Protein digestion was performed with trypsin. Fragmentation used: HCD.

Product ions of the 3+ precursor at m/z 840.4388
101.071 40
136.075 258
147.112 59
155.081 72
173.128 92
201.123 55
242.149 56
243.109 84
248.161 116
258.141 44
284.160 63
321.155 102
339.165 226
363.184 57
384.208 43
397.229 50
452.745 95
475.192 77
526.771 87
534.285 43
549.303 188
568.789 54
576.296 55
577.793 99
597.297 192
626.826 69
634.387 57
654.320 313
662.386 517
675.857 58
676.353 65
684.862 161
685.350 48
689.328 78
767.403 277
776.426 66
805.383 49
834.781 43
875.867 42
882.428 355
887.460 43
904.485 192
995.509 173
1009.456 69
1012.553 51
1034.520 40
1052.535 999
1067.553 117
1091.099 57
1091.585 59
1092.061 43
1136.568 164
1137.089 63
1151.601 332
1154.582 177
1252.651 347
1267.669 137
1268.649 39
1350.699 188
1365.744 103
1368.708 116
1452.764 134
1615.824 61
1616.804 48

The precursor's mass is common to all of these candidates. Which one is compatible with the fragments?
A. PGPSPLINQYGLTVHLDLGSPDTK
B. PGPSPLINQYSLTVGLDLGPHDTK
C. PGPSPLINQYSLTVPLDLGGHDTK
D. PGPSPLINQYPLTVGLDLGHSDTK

Candidate B, PGPSPLINQYSLTVGLDLGPHDTK.

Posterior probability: 0.99
Peak assignments:
mz,ion
147.112,y1
248.161,y2
363.184,y3
597.297,y5
654.320,y6
767.403,y7
384.208,y7++
882.428,y8
995.509,y9
1052.535,y10
526.771,y10++
1151.601,y11
1252.651,y12
626.826,y12++
1365.744,y13
1452.764,y14
1615.824,y15
155.081,b2
339.165,b4
549.303,b6
662.386,b7
776.426,b8
904.485,b9
1067.553,b10
1154.582,b11
1267.669,b12
1368.708,b13
1136.568,b22++
1034.520,y10-H2O
321.155,b4-H2O
887.460,b9-NH3
1350.699,b13-H2O
634.387,a7
173.128,internal SL-CO
201.123,internal SL
243.109,internal NQ
101.071,Imm-Q
136.075,Imm-Y